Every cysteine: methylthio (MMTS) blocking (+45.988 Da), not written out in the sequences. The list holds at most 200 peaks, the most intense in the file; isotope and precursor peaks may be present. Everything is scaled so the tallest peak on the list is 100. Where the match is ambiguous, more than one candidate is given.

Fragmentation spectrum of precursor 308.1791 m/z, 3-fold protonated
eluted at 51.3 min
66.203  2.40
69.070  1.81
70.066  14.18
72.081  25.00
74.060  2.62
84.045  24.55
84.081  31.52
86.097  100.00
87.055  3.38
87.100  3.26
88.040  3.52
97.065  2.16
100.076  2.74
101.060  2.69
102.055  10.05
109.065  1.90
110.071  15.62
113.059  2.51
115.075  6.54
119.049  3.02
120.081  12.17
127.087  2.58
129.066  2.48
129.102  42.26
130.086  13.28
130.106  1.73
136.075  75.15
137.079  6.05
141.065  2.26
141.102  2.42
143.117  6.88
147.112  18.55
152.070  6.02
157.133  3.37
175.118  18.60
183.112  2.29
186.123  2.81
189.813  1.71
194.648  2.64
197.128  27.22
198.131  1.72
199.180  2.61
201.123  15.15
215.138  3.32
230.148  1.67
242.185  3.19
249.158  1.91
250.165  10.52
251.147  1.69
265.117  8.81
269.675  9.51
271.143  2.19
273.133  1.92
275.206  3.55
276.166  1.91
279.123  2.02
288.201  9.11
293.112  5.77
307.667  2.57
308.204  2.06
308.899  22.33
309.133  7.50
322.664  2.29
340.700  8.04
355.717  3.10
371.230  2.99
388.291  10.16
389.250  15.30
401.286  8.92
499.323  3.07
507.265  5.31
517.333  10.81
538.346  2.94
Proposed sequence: ELYELKK
Chance of being right: 0.95
Calculated monoisotopic mass: 921.5171 Da; Precursor error: -1.8 ppm; Intensity explained: 57%; Bond coverage: 5 of 6; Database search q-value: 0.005; Protein match: Actin cytoskeleton-regulatory complex protein SLA1 (SLA1, P32790); Species: Saccharomyces cerevisiae; Residues the ladder does not order: E1-L2
Peaks accounted for: 74.060 = y1++, 84.045 = imm. E-H2O, 84.081 = imm. K-NH3, 86.097 = imm. L/I, 87.100 = imm. L/I isotope, 102.055 = a1, 129.102 = y1-H2O, 130.086 = y1-NH3, 130.106 = y1-H2O isotope, 136.075 = imm. Y, 137.079 = imm. Y isotope, 147.112 = y1, 194.648 = y3++, 215.138 = a2, 242.185 = internal LK, 250.165 = y4-H2O++, 265.117 = internal YE-CO, 275.206 = y2, 293.112 = internal YE, 340.700 = y5++, 371.230 = internal ELK, 388.291 = y3, 499.323 = y4-H2O, 517.333 = y4

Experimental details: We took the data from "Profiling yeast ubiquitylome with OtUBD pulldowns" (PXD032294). Sample organism: Saccharomyces cerevisiae. Sample conditions: material: whole cell lysate, affinity pulldown eluate; medium: YPD; time: mid-exponential phase. Proteins were digested with trypsin. What were the spectra measured on? Q Exactive.